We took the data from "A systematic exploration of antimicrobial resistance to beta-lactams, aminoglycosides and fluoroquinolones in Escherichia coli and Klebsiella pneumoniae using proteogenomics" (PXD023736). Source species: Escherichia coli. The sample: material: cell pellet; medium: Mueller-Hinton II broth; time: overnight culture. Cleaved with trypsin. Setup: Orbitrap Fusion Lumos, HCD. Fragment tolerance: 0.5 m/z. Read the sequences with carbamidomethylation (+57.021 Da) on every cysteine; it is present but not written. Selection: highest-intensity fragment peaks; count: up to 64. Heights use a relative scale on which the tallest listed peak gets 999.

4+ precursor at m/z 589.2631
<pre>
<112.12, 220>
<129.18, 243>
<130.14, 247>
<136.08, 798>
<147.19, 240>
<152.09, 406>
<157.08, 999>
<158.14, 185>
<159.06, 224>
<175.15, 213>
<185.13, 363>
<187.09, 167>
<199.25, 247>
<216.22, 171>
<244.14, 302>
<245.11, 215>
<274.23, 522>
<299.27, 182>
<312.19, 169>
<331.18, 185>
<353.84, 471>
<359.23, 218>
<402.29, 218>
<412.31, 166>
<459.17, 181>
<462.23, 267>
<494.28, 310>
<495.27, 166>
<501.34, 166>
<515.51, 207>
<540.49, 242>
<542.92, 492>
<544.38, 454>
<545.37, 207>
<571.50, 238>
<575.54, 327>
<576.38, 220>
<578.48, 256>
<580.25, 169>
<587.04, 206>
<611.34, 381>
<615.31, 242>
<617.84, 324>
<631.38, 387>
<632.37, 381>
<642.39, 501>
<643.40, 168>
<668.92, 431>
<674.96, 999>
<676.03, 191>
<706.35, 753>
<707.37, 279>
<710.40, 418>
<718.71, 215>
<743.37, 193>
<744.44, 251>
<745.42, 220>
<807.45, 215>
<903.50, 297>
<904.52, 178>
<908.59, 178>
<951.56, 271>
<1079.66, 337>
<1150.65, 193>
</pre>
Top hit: YTHFDAGTHGFNAQTPM[+15.9949]WEK (prob. 0.99)
Mods: oxidation on M17 | Formula: C106H144N28O32S | Monoisotopic mass: 2353.0222 Da | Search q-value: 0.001 | From protein: UPF0304 protein YfbU (yfbU, Q8XCV1) | Position in protein: 117-136 | Species: Escherichia coli | Precursor neutral mass: 2353.023 Da | Residues whose order the peaks leave open: Y1-H3, D5-G10, P16-M17, W18-E19
Labelled peaks: y(1) +K = 147.19; y(3) +WE = 462.23; y(5) +PM[+15.9949] = 706.35; y(5)^2 = 353.84; y(6) +T = 807.45; y(16)^2 = 903.50; b(3) +YTH = 402.29; b(10)^2 = 544.38; b(11)^2 +F = 617.84; b(11)^3 = 412.31; b(12)^2 +N = 674.96; b(13)^2 +A = 710.40; y(1)-H2O = 129.18; y(1)-NH3 = 130.14; imm(Y) = 136.08; imm(W) = 159.06; y(5) M+1 = 707.37